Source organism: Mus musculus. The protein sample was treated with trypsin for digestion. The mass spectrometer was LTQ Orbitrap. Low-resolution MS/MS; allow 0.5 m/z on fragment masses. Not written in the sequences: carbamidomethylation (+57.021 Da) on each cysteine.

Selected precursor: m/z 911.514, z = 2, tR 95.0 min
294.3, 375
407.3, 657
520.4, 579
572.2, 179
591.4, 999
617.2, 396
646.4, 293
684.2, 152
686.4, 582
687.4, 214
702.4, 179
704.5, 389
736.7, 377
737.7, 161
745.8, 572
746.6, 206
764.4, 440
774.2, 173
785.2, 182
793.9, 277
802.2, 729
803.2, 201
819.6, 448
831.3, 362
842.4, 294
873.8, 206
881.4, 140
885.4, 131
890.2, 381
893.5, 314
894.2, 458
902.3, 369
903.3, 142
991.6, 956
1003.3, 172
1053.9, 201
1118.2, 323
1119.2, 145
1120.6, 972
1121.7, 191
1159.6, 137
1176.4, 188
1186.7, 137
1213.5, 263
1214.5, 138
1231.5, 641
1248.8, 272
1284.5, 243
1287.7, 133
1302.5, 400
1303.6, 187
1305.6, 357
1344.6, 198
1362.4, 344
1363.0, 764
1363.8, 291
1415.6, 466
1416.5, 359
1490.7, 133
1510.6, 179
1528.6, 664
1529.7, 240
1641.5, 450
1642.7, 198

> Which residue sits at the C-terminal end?
Arginine, written R.

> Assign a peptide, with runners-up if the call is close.
AFLQGGQEATDIALLLR(+6) (0.99)

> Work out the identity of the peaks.
  294.3 y2
  407.3 y3
  520.4 y4
  591.4 y5
  684.2 b7-H2O
  686.4 y6-H2O
  687.4 y6-H2O iso1
  702.4 b7
  704.5 y6
  745.8 y14^2
  819.6 y7
  831.3 b8
  885.4 b9-NH3
  991.6 y9
  1003.3 b10
  1120.6 y10
  1121.7 y10 iso1
  1213.5 b12-H2O
  1231.5 b12
  1248.8 y11
  1287.7 y12-H2O
  1302.5 b13
  1303.6 b13 iso1
  1305.6 y12
  1415.6 b14
  1416.5 b14 iso1
  1490.7 y14
  1528.6 b15
  1529.7 b15 iso1